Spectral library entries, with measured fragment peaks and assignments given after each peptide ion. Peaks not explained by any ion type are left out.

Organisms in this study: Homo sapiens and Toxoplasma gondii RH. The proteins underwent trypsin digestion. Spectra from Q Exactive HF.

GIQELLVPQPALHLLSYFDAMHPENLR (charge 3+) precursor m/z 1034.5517
226.119 = 18 internal PQ; 258.109 = 22 internal QE; 299.171 = 16 b3+; 371.192 = 25 internal IQE; 394.210 = 25 internal PQPA; 411.191 = 11 b4-NH3+; 419.240 = 14 internal PALH; 428.213 = 46 b4+
507.294 = 15 internal PQPAL; 524.274 = 21 b5-NH3+; 532.326 = 40 internal PALHL; 541.299 = 70 b5+; 628.345 = 150 y5+; 644.349 = 39 internal PQPALH; 654.381 = 53 b6+; 753.454 = 21 b7+
765.407 = 103 y6+; 967.477 = 218 y8+; 1053.533 = 37 y18-H2O++; 1062.541 = 585 y18++; 1082.510 = 95 y9+; 1175.095 = 999 y20++; 1215.631 = 111 y21-H2O++; 1224.622 = 85 y21++
1225.130 = 144 y21++ 13C; 1229.566 = 154 y10+; 1479.669 = 462 y12+; 1592.753 = 496 y13+; 1705.842 = 320 y14+; 1842.892 = 281 y15+
Estimated confidence: very strong, 99%

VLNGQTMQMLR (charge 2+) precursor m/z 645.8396
175.119 = 92 y1+; 185.165 = 69 a2+; 213.160 = 44 b2+; 288.204 = 33 y2+; 419.242 = 30 y3+; 678.348 = 254 y5+; 779.392 = 499 y6+; 907.454 = 170 y7+
964.473 = 591 y8+; 1078.516 = 999 y9+
Estimated confidence: very strong, 99%